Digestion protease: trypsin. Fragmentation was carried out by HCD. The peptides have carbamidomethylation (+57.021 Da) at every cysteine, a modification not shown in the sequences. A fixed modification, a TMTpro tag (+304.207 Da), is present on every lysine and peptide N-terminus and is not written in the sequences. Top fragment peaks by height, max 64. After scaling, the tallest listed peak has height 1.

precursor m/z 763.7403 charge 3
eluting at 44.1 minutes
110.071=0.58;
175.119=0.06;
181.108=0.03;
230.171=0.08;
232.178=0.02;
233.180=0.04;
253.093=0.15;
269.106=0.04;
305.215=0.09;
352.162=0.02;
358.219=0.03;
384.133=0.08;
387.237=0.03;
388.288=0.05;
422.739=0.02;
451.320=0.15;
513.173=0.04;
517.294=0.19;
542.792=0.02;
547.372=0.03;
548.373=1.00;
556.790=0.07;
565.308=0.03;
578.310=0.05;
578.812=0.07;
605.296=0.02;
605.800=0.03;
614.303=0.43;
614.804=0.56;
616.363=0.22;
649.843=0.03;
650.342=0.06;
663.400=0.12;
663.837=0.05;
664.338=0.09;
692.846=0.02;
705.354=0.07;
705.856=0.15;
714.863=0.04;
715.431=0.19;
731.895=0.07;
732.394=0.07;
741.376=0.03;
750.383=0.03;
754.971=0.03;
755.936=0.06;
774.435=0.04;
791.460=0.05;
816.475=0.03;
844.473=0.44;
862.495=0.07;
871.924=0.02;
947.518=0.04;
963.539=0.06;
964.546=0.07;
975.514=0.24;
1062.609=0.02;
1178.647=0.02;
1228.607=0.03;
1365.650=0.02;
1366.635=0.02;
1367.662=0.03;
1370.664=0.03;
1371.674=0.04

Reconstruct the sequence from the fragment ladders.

The 3+ precursor ion, m/z 763.7403, has neutral mass 2288.199 Da.

y ions, from the C-terminus, starting at water plus a proton (19.018):
y1 451.320: +432.302 = K(+304.21)
y2 548.373: +97.053 = P
y3 663.400: +115.027 = D
y4 791.460: +128.060 = Q
y5 862.495: +71.035 = A
y6 963.539: +101.044 = T
y7 1062.609: +99.070 = V
The gap from the last y ion to the whole peptide (MH+) is 1226.60, which corresponds to residues not identified by this step

b ions read from the N-terminal end; the starting point is a proton (1.007):
b2 517.294: +516.287 = possibly D + P, after taking off the terminal +304.21
b3 616.363: +99.069 = V
b4 715.431: +99.068 = V
b5 844.473: +129.042 = E
b6 975.514: +131.041 = M

Between the cleavages of b 975.514 and y 1062.609, by the precursor mass: 252.09 = possibly D + H

Reading, N- to C-terminus: [gap 516.287]VVEM[gap 252.09]VTAQDPK (unresolved stretches are given as masses).

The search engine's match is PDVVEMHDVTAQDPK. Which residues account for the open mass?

- [+304.2071]-PD: calculated 516.287, observed 516.287
- HD: calculated 252.086, observed 252.09
Total: 2288.197 Da calculated, 2288.199 Da from the precursor.

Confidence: 0.99
Labelled peaks: 451.320 (y1); 548.373 (y2); 663.400 (y3); 791.460 (y4); 862.495 (y5); 963.539 (y6); 1062.609 (y7); 517.294 (b2); 616.363 (b3); 715.431 (b4); 844.473 (b5); 975.514 (b6); 556.790 (b7++); 614.303 (b8++); 663.837 (b9++); 774.435 (y4-NH3); 714.863 (y10-NH3++); 605.296 (b8-H2O++); 705.354 (b10-H2O++); 816.475 (a5); 947.518 (a6); 253.093 (int. HD); 269.106 (int. MH); 352.162 (int. HDV); 384.133 (int. MHD); 513.173 (int. EMHD); 110.071 (imm H); 305.215 (intact tag); 605.800 (b8-H2O++ iso1); 614.804 (b8++ iso1); 964.546 (y6 iso1)